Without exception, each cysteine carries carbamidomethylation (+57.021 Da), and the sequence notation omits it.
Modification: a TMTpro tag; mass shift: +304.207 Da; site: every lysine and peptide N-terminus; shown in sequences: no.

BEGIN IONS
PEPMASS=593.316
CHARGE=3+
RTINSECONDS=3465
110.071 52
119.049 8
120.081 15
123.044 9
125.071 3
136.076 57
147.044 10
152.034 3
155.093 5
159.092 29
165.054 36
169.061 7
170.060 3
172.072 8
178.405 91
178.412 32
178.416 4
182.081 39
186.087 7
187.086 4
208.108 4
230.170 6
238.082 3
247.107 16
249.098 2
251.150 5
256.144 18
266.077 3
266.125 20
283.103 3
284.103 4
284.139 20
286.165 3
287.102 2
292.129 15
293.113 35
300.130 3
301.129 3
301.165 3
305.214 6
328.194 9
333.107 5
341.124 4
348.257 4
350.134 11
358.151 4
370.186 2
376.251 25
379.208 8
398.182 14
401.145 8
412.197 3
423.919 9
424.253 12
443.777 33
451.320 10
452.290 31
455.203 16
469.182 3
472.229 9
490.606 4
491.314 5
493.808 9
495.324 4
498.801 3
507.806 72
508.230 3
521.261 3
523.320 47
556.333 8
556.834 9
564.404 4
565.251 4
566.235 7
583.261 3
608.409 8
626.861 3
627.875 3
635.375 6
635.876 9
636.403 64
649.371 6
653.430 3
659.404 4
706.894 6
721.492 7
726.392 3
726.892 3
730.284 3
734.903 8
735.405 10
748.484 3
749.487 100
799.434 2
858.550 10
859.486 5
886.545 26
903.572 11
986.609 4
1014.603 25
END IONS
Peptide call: AFLLHQPWNGQY - 99%
PTMs: only the fixed ones; Intensity explained: 65%; Observed mass: 1776.926 Da; Termini: one end was not made by the enzyme; Residues the ladder does not order: N9-G10
Identified fragments: b4+ = 749.487; b6++ = 507.806; b3+ = 636.403; Imm-Y = 136.076; Imm-H = 110.071; b2+ = 523.320; y1+ = 182.081; y2-NH3+ = 293.113; b5++ = 443.777; Imm-W = 159.092; b5+ = 886.545; b6+ = 1014.603; b1+ = 376.251; PW internal = 284.139; HQ internal = 266.125; PW-CO internal = 256.144; PWNG internal = 455.203; Imm-F = 120.081; y2-H2O+ = 292.129; PWN internal = 398.182; y3-NH3+ = 350.134; a5+ = 858.550; b10++ isotope = 735.405; b7++ isotope = 556.834; b7++ = 556.333; LHQ internal = 379.208; a3+ = 608.409; NG internal = 172.072; b10++ = 734.903; GQ internal = 186.087; a4+ = 721.492; cleaved tag = 305.214; b8++ = 649.371; LH internal = 251.150; WNG internal = 358.151; a2+ = 495.324; a1+ = 348.257; a6+ = 986.609; WN internal = 301.129; b6-H2O++ = 498.801; b10-NH3++ isotope = 726.892; PWNGQ internal = 583.261; QPW internal = 412.197; NGQ internal = 300.130; b10-NH3++ = 726.392

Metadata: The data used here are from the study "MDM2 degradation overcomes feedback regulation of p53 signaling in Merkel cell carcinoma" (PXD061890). Organism of origin: Homo sapiens. Digestion of the proteins employed trypsin. Mass spectrometer: Orbitrap Fusion Lumos. Fragmentation method: HCD.